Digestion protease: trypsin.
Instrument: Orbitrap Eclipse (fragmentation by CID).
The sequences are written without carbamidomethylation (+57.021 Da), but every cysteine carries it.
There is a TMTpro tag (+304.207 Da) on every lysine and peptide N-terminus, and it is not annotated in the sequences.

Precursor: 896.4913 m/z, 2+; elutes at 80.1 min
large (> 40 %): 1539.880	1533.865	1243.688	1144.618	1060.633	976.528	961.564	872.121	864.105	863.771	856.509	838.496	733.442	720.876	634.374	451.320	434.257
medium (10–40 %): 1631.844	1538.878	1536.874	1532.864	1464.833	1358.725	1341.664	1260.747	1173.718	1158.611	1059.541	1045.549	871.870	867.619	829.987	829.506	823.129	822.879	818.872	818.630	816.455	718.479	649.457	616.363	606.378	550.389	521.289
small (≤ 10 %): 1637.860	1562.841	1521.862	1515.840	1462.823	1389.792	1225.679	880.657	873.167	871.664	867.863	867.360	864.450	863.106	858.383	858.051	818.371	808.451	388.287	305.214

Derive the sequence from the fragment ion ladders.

The neutral mass calculated from the precursor m/z 896.4913 and charge 2+ is 1790.968 Da.

Start at 19.018 (water plus a proton) and follow the y series from the C-terminus:
y1 451.320: +432.302 = K(+304.21)
y2 550.389: +99.069 = V
y3 649.457: +99.068 = V
y4 816.455: +166.998 = S(+79.97)
y6 1059.541: +243.086 = a gap that fits D + Q, or E + N, or G + W (order open)
y7 1158.611: +99.070 = V
y9 1358.725: +200.114 = a gap that fits L/I + S, or T + V (order open)
Gap between the last y ion and the whole peptide (MH+): 433.25 = E with the terminal +304.21

Start at 1.007 (a proton) and follow the b series from the N-terminus:
b1 434.257: +433.250 = E with the terminal +304.21
b2 521.289: +87.032 = S
b3 634.374: +113.085 = L/I
b4 733.442: +99.068 = V
b6 976.528: +243.086 = a gap that fits D + Q, or E + N, or G + W (order open)
b ion 1341.664: +365.136 = an open gap
Subtract the last b ion from the whole peptide (MH+, less water): 432.30 = K(+304.21)

These steps get as far as ESLV<gap 243.086>S(ph)VVK, leaving the gaps open. L = Leu or Ile.

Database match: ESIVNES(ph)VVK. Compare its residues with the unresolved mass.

NE weighs 243.086, for the gap of 243.086.
Peptide mass: 1790.968 Da (calculated).

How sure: secure
Fragment matches:
* 451.320 = y1
* 550.389 = y2
* 649.457 = y3
* 816.455 = y4
* 1059.541 = y6
* 1158.611 = y7
* 1358.725 = y9
* 434.257 = b1
* 521.289 = b2
* 634.374 = b3
* 733.442 = b4
* 976.528 = b6
* 1341.664 = b9
* 718.479 = y4-H3PO4
* 961.564 = y6-H3PO4
* 1060.633 = y7-H3PO4
* 1173.718 = y8-H3PO4
* 1260.747 = y9-H3PO4
* 616.363 = b3-H2O
* 1045.549 = b7-H3PO4
* 1144.618 = b8-H3PO4
* 1243.688 = b9-H3PO4
* 606.378 = a3
* 305.214 = intact tag